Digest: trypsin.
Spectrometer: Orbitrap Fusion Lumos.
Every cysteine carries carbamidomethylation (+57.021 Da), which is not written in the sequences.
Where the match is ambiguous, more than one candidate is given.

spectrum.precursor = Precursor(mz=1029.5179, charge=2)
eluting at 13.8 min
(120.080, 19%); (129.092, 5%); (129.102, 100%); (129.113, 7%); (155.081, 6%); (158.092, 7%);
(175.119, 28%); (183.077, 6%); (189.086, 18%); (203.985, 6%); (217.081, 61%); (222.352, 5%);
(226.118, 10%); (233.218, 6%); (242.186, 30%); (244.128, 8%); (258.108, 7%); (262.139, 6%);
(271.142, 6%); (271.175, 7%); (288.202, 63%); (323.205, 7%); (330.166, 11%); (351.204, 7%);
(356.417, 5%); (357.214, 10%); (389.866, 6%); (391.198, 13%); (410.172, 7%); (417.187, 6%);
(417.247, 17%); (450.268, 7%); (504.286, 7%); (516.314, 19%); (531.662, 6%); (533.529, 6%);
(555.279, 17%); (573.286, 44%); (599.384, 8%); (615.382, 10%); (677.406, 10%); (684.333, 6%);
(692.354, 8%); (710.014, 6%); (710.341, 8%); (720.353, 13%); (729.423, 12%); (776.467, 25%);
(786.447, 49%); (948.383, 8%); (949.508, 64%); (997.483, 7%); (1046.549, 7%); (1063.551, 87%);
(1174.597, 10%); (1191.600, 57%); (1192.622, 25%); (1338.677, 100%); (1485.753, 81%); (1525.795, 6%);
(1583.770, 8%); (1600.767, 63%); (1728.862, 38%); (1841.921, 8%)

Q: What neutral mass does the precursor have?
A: Multiplying (m/z − 1.00728) by 2 gives a neutral mass of 2057.021 Da.

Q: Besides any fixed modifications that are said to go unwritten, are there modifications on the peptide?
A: No, none.

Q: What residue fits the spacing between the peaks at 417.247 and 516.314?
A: The gap comes to 99.067. The residue that fits is valine (V), residue mass 99.068.

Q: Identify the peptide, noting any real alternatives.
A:
- SELKDFFQNYGNVVELR - very high, 99%

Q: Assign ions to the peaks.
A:
* 120.080 = F immonium
* 129.113 = R immonium
* 158.092 = y(1)-NH3
* 175.119 = y(1)
* 189.086 = a(2)
* 217.081 = b(2)
* 242.186 = int LK
* 244.128 = int KD
* 271.175 = y(2)-NH3
* 288.202 = y(2)
* 330.166 = b(3)
* 357.214 = int LKD
* 391.198 = int KDF
* 410.172 = int DFF
* 417.247 = y(3)
* 516.314 = y(4)
* 555.279 = b(5)-H2O
* 573.286 = b(5)
* 615.382 = y(5)
* 720.353 = b(6)
* 729.423 = y(6)
* 786.447 = y(7)
* 949.508 = y(8)
* 1063.551 = y(9)
* 1174.597 = y(10)-NH3
* 1191.600 = y(10)
* 1338.677 = y(11)
* 1485.753 = y(12)
* 1600.767 = y(13)
* 1728.862 = y(14)

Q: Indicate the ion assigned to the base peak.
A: The peak at m/z 1338.677 is assigned to y(11), which represents the last 11 residues (FQNYGNVVELR), charge 1+.

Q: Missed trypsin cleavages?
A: The peptide has 1, after K4.

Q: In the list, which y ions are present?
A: y1, y2, y3, y4, y5, y6, y7, y8, y9, y10, y11, y12, y13 and y14.

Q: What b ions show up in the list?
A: b2, b3, b5 and b6.